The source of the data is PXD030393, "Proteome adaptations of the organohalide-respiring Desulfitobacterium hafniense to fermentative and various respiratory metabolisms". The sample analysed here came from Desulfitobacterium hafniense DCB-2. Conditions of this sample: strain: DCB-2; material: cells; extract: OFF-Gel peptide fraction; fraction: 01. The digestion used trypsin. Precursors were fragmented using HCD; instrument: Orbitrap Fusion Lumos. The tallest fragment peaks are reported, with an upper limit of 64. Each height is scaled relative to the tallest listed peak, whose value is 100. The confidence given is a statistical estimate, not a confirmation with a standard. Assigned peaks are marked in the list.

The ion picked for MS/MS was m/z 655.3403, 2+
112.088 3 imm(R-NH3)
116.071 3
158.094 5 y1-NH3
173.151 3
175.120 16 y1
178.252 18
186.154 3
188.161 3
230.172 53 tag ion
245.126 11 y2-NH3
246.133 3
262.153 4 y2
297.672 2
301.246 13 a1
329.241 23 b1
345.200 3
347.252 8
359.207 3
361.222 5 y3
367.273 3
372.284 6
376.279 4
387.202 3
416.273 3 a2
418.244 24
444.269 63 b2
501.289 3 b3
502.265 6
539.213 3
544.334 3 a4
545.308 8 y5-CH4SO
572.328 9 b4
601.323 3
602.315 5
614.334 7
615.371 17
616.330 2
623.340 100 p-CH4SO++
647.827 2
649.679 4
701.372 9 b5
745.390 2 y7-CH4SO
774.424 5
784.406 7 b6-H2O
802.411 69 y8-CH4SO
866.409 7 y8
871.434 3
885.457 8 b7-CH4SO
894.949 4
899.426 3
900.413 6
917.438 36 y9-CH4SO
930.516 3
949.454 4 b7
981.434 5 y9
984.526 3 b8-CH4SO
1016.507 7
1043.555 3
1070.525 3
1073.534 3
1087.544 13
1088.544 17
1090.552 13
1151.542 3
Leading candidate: (tmt)-VDGAETM(ox)VSR (prob. 0.99)
Elemental formula: C50[13C]4H93N14[15N]O20S
Calculated monoisotopic mass: 1308.6547 Da
Protein: Glycolate oxidase iron-sulfur subunit (Dhaf_4384, B8FVI7)
Location: 29-38
Protein's organism: Desulfitobacterium hafniense
Observed mass: 1308.666 Da
Order not fixed by the main ion series: T6-M7